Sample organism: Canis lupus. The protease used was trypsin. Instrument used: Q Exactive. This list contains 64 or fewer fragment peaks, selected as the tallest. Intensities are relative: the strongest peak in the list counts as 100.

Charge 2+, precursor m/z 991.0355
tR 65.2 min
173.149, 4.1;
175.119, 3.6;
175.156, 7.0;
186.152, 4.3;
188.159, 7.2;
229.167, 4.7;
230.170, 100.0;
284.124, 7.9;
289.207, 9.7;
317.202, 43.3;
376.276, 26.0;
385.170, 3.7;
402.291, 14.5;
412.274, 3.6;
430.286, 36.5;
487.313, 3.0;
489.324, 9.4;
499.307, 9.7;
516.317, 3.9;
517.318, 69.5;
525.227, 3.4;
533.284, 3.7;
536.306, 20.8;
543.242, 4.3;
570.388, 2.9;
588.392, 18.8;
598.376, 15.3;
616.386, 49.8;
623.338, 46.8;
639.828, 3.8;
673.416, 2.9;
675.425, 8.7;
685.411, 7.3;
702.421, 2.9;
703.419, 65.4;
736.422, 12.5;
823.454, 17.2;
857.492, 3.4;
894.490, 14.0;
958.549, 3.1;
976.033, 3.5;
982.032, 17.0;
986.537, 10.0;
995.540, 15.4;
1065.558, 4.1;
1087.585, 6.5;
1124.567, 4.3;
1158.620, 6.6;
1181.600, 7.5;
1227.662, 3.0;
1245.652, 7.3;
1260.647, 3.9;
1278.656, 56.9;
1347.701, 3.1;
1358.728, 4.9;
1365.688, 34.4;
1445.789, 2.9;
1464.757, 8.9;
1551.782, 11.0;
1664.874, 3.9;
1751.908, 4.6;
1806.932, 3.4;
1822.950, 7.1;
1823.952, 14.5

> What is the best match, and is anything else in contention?
(tmt)-SLSVSPGETASISC(cam)K(tmt) - high

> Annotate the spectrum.
376.276,y1
536.306,y2
623.338,y3
736.422,y4
823.454,y5
894.490,y6
995.540,y7
1181.600,y9
1278.656,y10
639.828,y10++
1365.688,y11
1464.757,y12
1551.782,y13
1664.874,y14
317.202,b1
430.286,b2
517.318,b3
616.386,b4
703.419,b5
857.492,b7
986.537,b8
1087.585,b9
1158.620,b10
1245.652,b11
1358.728,b12
1260.647,y10-H2O
412.274,b2-H2O
499.307,b3-H2O
598.376,b4-H2O
685.411,b5-H2O
289.207,a1
402.291,a2
489.324,a3
588.392,a4
675.425,a5
982.032,precursor-H2O++
284.124,internal PGE
385.170,internal PGET
543.242,internal PGETAS
230.170,tag ion

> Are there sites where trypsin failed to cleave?
Count: 0.